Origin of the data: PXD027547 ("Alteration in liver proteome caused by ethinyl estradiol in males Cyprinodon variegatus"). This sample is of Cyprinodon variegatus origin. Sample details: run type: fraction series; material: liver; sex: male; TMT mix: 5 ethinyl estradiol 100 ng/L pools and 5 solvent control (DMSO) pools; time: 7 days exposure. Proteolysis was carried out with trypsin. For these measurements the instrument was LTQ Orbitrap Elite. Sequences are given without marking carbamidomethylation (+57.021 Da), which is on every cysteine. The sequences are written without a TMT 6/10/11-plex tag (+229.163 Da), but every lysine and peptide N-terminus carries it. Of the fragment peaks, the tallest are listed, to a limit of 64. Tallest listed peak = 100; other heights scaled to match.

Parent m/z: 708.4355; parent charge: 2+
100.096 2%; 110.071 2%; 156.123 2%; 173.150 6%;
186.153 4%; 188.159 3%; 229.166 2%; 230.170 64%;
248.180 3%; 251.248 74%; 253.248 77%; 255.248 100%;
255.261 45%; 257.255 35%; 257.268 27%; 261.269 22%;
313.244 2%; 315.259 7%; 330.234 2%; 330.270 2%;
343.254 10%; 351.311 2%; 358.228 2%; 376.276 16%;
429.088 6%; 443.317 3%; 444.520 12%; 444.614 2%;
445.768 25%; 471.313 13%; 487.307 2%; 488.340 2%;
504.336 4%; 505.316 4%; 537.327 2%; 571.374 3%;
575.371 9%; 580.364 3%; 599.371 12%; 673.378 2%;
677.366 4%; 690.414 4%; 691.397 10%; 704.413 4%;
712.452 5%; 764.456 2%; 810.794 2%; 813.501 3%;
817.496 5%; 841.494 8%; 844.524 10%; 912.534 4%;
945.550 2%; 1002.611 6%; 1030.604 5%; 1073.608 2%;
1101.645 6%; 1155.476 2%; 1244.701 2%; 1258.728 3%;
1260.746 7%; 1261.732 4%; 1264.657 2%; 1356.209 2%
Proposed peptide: LQQLEAQK [very high]
Theoretical neutral mass: 1414.8550 Da | Bonds covered: 7 of 7 | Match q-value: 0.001 | Neutral mass: 1414.856 Da
Labelled peaks:
* 230.170 = intact tag
* 315.259 = a(1)
* 343.254 = b(1)
* 376.276 = y(1)
* 443.317 = a(2)
* 471.313 = b(2)
* 487.307 = y(2)-NH3
* 504.336 = y(2)
* 571.374 = a(3)
* 575.371 = y(3)
* 599.371 = b(3)
* 704.413 = y(4)
* 712.452 = b(4)
* 813.501 = a(5)
* 817.496 = y(5)
* 841.494 = b(5)
* 912.534 = b(6)
* 945.550 = y(6)
* 1073.608 = y(7)
Another precursor seems to contribute: QKEWAMNVGDEK, charge 3, m/z 708.06; its peaks: y(2) 505.316, y(4) 677.366, b(3) 844.524, b(4) 1030.604, b(5) 1101.645